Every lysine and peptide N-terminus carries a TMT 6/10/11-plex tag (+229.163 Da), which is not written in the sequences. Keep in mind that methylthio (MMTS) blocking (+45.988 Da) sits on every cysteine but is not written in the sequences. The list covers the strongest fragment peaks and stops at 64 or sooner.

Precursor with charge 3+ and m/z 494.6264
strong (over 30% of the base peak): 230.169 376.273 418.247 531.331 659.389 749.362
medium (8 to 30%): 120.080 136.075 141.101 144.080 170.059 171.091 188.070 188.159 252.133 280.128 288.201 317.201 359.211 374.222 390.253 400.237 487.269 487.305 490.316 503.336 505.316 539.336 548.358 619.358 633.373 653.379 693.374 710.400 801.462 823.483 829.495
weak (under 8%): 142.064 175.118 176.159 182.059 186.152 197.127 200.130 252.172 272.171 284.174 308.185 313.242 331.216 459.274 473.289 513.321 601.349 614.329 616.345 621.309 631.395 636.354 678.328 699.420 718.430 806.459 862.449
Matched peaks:
- y1, 376.27
- y2, 539.34
- y3, 653.38
- y4, 710.40
- y5, 823.48
- b1, 317.20
- b2, 418.25
- b3, 531.33
- b4, 659.39
- b6, 829.50
- y3-NH3, 636.35
- y4-NH3, 693.37
- y5-NH3, 806.46
- b2-H2O, 400.24
- b3-H2O, 513.32
- a2, 390.25
- a3, 503.34
- a4, 631.40
- imm Y, 136.08
- whole tag, 230.17
Proposed peptides:
#1 STIQLGNYK: 99%
Modifications: only the fixed ones
Molecular formula: C61[13C]8H114N14[15N]2O19
Calculated monoisotopic mass: 1480.8655 Da
Explained intensity: 55%
Bonds covered: 8 of 8
Observed mass: 1480.857 Da

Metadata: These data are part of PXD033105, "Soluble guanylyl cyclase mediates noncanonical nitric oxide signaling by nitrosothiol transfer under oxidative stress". Organisms in this study: Mus musculus and Rattus norvegicus. Digestion: trypsin. For these measurements the instrument was Q Exactive HF.